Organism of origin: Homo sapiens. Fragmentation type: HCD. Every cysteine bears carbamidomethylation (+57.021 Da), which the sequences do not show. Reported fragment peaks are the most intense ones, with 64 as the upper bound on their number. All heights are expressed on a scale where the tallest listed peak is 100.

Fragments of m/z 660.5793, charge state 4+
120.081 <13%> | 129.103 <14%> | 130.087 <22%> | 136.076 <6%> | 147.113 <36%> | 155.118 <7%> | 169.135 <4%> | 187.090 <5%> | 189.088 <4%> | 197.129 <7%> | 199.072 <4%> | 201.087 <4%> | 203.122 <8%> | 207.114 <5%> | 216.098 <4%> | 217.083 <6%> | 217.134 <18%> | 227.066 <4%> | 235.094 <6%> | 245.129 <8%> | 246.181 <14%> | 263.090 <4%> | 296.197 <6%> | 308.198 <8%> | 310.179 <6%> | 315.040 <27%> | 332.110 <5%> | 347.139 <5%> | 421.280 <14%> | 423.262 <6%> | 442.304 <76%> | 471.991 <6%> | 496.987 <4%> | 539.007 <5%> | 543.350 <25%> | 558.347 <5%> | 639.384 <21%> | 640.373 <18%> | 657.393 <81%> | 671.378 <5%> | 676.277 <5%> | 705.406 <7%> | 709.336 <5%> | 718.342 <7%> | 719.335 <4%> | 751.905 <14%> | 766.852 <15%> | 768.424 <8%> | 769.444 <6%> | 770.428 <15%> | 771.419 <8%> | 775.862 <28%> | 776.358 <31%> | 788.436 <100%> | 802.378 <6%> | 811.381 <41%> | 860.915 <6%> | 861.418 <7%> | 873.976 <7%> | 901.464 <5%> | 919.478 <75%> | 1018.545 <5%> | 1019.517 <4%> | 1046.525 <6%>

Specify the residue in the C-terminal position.
Lysine, K.

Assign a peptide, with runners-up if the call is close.
PPIIHFGPGESSSEDAVMMNTPVVK - very strong

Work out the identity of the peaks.
120.08 imm F | 129.10 y1-H2O | 130.09 y1-NH3 | 147.11 y1 | 169.14 int(PV-CO) | 189.09 int(ES-CO) | 197.13 int(PV) | 199.07 int(ES-H2O) | 216.10 int(NT) | 217.08 int(ES) | 235.09 int(MM-CO) | 246.18 y2 | 263.09 int(MM) | 296.20 int(PVV) | 308.20 b3 | 332.11 int(SED) | 347.14 int(MNT) | 421.28 b4 | 442.30 y4 | 543.35 y5 | 558.35 b5 | 639.38 y6-H2O | 640.37 y6-NH3 | 657.39 y6 | 705.41 b6 | 709.34 b14-H2O^2 | 718.34 b14^2 | 766.85 b15-H2O^2 | 770.43 y7-H2O | 775.86 b15^2 | 776.36 b15^2 isotope | 788.44 y7 | 802.38 b16-H2O^2 | 811.38 b16^2 | 860.92 b17^2 | 861.42 b17^2 isotope | 901.46 y8-H2O | 919.48 y8 | 1018.55 y9

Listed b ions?
b3, b4, b5, b6, b14, b15, b16 and b17.

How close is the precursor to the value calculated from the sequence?
The theoretical value, m/z 660.5766, yields a relative error of +4.2 ppm.

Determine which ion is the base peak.
Identity of m/z 788.436: y7 - the last 7 residues (MNTPVVK), charge 1+.

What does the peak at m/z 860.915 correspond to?
The m/z 860.915 peak is b17^2, meaning the first 17 residues (PPIIHFGPGESSSEDAV), charge 2+.